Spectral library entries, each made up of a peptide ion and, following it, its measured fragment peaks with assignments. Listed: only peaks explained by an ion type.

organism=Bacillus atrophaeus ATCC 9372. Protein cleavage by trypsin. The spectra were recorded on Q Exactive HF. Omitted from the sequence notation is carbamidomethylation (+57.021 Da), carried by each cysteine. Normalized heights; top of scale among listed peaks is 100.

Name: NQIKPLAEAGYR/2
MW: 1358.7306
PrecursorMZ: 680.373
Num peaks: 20
136.076 2 imm(Y)
175.119 5 y1
215.114 2 a2
226.082 11 b2-NH3
242.186 7 int IK
243.108 69 b2
321.156 2 y2-NH3
339.164 5 b3-NH3
356.192 23 b3
438.732 5 y8²⁺
466.239 7 y4
502.777 6 y9²⁺
614.348 3 y11-H2O²⁺
614.846 3 y11-H2O²⁺+i
666.316 3 y6
671.856 10 precursor-NH3²⁺
779.400 5 y7
876.456 100 y8
1004.552 31 y9
1117.634 16 y10
Assignment confidence: secure, 99%

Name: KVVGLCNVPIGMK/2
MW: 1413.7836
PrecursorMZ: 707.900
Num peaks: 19
101.107 8 a1
129.102 100 y1-H2O
130.086 10 y1-NH3
147.112 15 y1
210.160 7 b2-H2O
211.142 8 b2-NH3
228.169 12 b2
309.227 7 b3-H2O
327.239 13 b3
335.174 21 y3
497.344 10 b5
545.311 82 y5
644.378 7 y6
870.476 12 b8
918.451 23 y8
1031.527 8 y9
1088.556 38 y10
1187.618 41 y11
1286.684 15 y12
Assignment confidence: secure, 99%

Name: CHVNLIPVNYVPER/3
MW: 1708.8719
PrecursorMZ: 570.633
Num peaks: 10
136.075 67 imm(Y)
175.118 57 y1
401.214 38 y3
500.284 38 y4
624.289 100 b5
663.348 21 y5
719.365 18 b6-H2O
737.371 62 b6
777.388 79 y6
973.507 75 y8
Assignment confidence: secure, 99%